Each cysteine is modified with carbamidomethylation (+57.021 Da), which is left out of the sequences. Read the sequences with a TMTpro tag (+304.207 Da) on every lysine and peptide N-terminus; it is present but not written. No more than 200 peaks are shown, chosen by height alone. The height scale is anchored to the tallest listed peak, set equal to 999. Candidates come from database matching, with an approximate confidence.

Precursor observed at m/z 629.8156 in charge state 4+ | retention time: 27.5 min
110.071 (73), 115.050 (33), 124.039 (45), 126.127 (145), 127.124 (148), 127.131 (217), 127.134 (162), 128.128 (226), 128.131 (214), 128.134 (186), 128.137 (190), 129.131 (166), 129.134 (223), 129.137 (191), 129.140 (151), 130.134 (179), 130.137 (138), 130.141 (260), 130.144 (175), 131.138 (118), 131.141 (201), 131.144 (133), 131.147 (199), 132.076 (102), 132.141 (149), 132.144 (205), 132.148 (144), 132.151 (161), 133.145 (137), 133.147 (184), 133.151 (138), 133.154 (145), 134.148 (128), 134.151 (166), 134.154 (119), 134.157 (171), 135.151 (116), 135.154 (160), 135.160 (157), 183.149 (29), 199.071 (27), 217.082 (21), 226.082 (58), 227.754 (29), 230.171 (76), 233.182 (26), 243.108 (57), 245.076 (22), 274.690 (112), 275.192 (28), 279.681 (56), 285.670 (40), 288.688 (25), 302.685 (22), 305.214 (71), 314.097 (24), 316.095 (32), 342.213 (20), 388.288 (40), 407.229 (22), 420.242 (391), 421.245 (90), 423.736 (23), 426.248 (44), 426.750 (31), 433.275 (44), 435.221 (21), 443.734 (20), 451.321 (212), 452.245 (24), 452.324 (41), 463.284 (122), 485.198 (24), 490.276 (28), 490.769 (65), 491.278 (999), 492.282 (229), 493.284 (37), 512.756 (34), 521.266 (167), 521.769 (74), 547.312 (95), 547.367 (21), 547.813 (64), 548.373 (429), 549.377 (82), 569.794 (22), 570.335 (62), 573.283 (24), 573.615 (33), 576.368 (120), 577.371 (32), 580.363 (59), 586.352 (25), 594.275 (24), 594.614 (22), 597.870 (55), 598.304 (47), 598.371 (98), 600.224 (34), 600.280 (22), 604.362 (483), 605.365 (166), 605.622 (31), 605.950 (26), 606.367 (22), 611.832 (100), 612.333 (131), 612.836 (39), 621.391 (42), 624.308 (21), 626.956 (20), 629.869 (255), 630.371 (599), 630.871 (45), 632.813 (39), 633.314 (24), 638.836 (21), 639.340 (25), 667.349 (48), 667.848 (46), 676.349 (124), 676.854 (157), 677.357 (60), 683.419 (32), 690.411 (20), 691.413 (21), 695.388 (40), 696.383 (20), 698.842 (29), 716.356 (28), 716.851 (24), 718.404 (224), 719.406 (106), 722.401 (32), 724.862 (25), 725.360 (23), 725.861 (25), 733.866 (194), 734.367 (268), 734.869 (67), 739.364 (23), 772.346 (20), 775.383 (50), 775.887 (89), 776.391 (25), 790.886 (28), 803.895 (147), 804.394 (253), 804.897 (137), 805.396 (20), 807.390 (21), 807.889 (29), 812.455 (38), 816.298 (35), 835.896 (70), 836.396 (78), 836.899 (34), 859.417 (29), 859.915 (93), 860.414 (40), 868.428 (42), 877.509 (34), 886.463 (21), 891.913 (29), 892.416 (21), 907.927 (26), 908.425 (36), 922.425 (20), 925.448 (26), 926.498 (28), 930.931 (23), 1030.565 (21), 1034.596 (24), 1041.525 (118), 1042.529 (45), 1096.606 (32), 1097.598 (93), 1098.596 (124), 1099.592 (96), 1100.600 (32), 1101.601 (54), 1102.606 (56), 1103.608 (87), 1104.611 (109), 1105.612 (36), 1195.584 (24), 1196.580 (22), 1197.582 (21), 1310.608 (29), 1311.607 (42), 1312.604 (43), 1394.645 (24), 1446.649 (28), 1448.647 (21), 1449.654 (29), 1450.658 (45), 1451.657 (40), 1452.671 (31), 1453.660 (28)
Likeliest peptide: DAINQGM(+15.99)DEELERDEK (99%)
Calculated monoisotopic mass: 2515.2357 Da; Precursor error: -1.0 ppm; Matched intensity: 68%; Bonds covered: 15 of 15; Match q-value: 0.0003; From protein: Pyruvate dehydrogenase E1 component subunit beta, mitochondrial (PDHB, P11177); Measured neutral mass: 2515.233 Da
Ions assigned:
ion	m/z
reporter ion	126.127
reporter ion	127.124
reporter ion	127.131
reporter ion	127.134
reporter ion	128.128
reporter ion	128.131
reporter ion	128.134
reporter ion	128.137
reporter ion	129.131
reporter ion	129.134
reporter ion	129.137
reporter ion	129.140
reporter ion	130.134
reporter ion	130.137
reporter ion	130.141
reporter ion	130.144
reporter ion	131.138
reporter ion	131.141
reporter ion	131.144
reporter ion	131.147
reporter ion	132.141
reporter ion	132.144
reporter ion	132.148
reporter ion	132.151
reporter ion	133.145
reporter ion	133.147
reporter ion	133.151
reporter ion	133.154
reporter ion	134.148
reporter ion	134.151
reporter ion	134.154
reporter ion	134.157
reporter ion	135.151
reporter ion	135.154
reporter ion	135.160
internal DE-CO	217.082
internal NQ	243.108
internal DE	245.076
cleaved tag	305.214
b1	420.242
b1 M+1	421.245
y4(2+)	426.248
y4(2+) M+1	426.750
y1	451.321
y1 M+1	452.324
a2	463.284
y5(2+)	490.769
b2	491.278
b2 M+1	492.282
b2 M+2	493.284
y6(2+)	547.312
y6(2+) M+1	547.813
a3	576.368
a3 M+1	577.371
y2	580.363
b3-H2O	586.352
y12(3+)	600.280
b3	604.362
b3 M+1	605.365
b3 M+2	606.367
y7(2+)	611.832
y7(2+) M+1	612.333
y7(2+) M+2	612.836
y8-H2O(2+)	667.349
y8-H2O(2+) M+1	667.848
y8(2+)	676.349
y8(2+) M+1	676.854
y8(2+) M+2	677.357
a4	690.411
y3	695.388
b4	718.404
b4 M+1	719.406
y9-H2O(2+)	724.862
y9-H2O(2+) M+1	725.360
y9-H2O(2+) M+2	725.861
y9(2+)	733.866
y9(2+) M+1	734.367
y9(2+) M+2	734.869
y10-CH4SO(2+)	775.383
y10-CH4SO(2+) M+1	775.887
y10-CH4SO(2+) M+2	776.391
y11-CH4SO(2+)	803.895
y11-CH4SO(2+) M+1	804.394
y11-CH4SO(2+) M+2	804.897
y11-CH4SO(2+) M+3	805.396
y10(2+)	807.390
y10(2+) M+1	807.889
y11(2+)	835.896
y11(2+) M+1	836.396
y11(2+) M+2	836.899
b6-NH3	886.463

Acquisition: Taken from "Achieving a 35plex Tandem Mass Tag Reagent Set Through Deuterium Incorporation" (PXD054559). Source species: Homo sapiens. The sample: material: cells. The enzyme used for digestion was trypsin. Fragmentation was carried out by HCD.